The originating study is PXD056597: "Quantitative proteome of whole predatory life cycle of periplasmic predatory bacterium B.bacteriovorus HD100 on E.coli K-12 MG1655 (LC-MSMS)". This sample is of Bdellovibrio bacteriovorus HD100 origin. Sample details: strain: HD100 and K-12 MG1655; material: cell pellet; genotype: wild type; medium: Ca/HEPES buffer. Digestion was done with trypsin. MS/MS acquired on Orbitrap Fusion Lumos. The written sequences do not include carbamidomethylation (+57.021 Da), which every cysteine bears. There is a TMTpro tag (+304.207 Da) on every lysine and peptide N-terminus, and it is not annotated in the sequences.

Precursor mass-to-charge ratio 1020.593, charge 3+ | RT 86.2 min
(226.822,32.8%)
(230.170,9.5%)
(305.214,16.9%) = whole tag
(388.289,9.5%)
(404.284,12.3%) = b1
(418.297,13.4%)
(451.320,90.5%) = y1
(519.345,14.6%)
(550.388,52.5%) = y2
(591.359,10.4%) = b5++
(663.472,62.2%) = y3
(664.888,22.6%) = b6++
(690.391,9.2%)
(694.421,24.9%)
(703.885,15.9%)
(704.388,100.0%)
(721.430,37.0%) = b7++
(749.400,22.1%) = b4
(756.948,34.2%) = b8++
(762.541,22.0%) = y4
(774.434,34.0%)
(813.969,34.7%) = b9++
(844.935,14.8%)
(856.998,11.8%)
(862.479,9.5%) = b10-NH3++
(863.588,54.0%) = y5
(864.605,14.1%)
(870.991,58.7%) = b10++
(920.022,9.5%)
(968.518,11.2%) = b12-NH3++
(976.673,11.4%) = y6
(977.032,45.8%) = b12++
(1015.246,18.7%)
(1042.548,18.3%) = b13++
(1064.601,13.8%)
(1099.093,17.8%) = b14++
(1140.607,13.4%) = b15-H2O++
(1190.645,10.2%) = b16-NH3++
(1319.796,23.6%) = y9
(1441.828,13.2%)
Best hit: VETDKFLANNPDMITVLVK
Probability correct: 0.99
Mods: only the fixed ones
Formula: C120[13C]21H234N26[15N]6O39S
Matched intensity: 66%
Bond coverage: 15 of 18
Source protein: Flagellar assembly protein T C-terminal domain-containing protein (Bd2076, Q6MLD6)
Protein positions: 185-203
Taxon: Bdellovibrio bacteriovorus